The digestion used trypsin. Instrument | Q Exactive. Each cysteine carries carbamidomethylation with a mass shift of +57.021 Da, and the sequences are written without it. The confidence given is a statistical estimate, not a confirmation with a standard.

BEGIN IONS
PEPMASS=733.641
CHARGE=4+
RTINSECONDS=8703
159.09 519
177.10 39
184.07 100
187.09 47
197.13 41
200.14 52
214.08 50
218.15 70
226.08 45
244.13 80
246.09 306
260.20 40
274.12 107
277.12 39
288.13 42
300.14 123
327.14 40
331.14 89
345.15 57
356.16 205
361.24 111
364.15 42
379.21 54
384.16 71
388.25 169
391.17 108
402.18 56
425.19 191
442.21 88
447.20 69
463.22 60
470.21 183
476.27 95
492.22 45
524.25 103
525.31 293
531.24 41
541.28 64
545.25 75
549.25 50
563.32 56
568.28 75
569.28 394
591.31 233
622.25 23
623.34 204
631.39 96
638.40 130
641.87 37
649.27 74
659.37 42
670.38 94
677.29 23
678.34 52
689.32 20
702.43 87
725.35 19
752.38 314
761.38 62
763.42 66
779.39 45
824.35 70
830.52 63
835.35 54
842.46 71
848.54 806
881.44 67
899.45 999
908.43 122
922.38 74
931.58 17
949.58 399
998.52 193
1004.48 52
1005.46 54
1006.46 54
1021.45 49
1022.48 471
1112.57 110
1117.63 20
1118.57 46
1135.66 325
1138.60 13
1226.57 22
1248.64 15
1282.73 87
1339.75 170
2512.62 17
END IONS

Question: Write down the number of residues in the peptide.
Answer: 26 residues.

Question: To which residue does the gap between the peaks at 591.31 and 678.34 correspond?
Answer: Difference 87.03, in line with serine (S) (residue mass 87.03).

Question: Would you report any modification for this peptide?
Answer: No, none to report.

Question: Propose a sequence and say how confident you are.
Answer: KDSFISTENLLASWGFWTPLLHGLAK
Conf.: near certain

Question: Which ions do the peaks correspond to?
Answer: 159.09 (imm. W), 200.14 (y2-H2O), 218.15 (y2), 244.13 (b2), 274.12 (int. SW), 288.13 (int. WT), 379.21 (int. HGLA), 388.25 (y4), 391.17 (int. WGF), 402.18 (int. ASWG), 463.22 (int. DSFI), 492.22 (int. GFWT), 525.31 (y5), 563.32 (a5), 568.28 (b10++), 591.31 (b5), 638.40 (y6), 641.87 (y11++), 670.38 (y12++), 678.34 (b6), 761.38 (b7-H2O), 763.42 (y13++), 779.39 (b7), 842.46 (y15++), 848.54 (y8), 908.43 (b8), 931.58 (y9-H2O), 949.58 (y9), 1004.48 (b9-H2O), 1005.46 (b9-NH3), 1006.46 (b9-NH3 iso1), 1022.48 (b9), 1117.63 (y10-H2O), 1135.66 (y10), 1248.64 (b11), 1282.73 (y11), 1339.75 (y12)

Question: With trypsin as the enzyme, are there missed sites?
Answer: 1 (after K1).